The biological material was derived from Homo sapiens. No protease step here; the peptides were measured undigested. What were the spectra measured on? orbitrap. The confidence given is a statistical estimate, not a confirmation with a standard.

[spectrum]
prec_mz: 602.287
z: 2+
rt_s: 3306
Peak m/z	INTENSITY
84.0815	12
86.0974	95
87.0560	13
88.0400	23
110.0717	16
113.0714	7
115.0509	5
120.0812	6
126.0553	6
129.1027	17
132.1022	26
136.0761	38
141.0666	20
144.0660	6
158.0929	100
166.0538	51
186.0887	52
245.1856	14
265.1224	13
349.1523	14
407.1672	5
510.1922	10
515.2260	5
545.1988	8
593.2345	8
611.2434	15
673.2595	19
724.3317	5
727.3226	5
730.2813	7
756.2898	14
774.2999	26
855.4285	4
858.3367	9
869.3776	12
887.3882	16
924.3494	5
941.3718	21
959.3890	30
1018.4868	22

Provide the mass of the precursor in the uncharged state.
Multiplying (m/z − 1.00728) by 2 gives a neutral mass of 1202.559 Da.

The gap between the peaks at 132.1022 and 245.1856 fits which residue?
It works out to 113.0834, which fits leucine or isoleucine (L/I) (residue mass 113.0841).

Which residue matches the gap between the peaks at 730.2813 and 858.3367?
They sit 128.0554 apart, and that matches glutamine (Q) (residue mass 128.0586).

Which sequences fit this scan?
NAYDEHQTLL [confident, 99%]

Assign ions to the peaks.
132.1022 = y_1, 245.1856 = y_2, 855.4285 = y_7, 1018.4868 = y_8, 186.0887 = b_2, 349.1523 = b_3, 730.2813 = b_6, 858.3367 = b_7, 959.3890 = b_8, 941.3718 = b_8-H2O, 87.0560 = a_1, 158.0929 = a_2, 510.1922 = internal DEHQ, 545.1988 = internal YDEH, 86.0974 = immonium L/I, 88.0400 = immonium D, 110.0717 = immonium H, 136.0761 = immonium Y

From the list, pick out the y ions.
y1, y2, y7 and y8.

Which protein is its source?
Pre-mRNA-processing factor 39 (PRPF39, Q86UA1), residues 589 to 598.

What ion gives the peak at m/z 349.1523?
The m/z 349.1523 peak is b_3, meaning the first 3 residues (NAY), charge 1+.